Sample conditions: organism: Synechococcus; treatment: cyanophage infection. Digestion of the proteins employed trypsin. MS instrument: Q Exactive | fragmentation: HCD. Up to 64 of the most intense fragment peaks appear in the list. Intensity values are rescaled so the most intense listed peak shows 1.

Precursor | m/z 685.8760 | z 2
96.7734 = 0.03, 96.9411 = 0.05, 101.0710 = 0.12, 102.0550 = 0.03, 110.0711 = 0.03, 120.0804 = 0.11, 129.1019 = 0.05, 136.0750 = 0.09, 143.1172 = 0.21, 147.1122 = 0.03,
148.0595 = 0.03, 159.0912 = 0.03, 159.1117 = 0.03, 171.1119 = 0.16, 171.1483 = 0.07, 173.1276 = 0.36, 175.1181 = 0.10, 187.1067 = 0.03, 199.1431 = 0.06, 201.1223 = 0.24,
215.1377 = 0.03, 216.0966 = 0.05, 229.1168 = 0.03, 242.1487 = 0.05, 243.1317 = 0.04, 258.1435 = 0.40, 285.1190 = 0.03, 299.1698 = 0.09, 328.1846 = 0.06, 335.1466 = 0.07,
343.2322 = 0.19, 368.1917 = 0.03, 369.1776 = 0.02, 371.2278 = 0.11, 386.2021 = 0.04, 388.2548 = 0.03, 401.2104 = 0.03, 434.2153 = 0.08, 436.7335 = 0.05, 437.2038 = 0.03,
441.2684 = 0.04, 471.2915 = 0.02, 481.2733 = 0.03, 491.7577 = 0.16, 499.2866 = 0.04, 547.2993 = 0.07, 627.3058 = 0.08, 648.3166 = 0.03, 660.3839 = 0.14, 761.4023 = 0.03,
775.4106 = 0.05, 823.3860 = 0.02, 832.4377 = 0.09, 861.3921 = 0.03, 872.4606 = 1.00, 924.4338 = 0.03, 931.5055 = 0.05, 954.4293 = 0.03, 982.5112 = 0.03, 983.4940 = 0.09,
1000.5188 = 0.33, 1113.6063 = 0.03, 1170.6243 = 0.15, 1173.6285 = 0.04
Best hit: SIGIQPDILVC[Carbamidomethyl]R [confident, 99%]
Theoretical neutral mass: 1369.7388 Da
Precursor mass error: -1.0 ppm
Backbone bonds with an ion: 10 of 11
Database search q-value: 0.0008
Precursor neutral mass: 1369.737 Da
Peak assignments:
101.0710 Imm-Q
143.1172 internal-IG-CO
171.1119 internal-IG
173.1276 a2
175.1181 y1
201.1223 b2
229.1168 internal-DI
242.1487 internal-IQ
258.1435 b3
299.1698 internal-GIQ
335.1466 y2
343.2322 a4
371.2278 b4
434.2153 y3
436.7335 y7++
441.2684 internal-DILV
471.2915 a5
481.2733 b5-H2O
491.7577 y8-H2O++
499.2866 b5
547.2993 y4
660.3839 y5
775.4106 y6
872.4606 y7
982.5112 y8-H2O
983.4940 y8-NH3
1000.5188 y8
1113.6063 y9
1170.6243 y10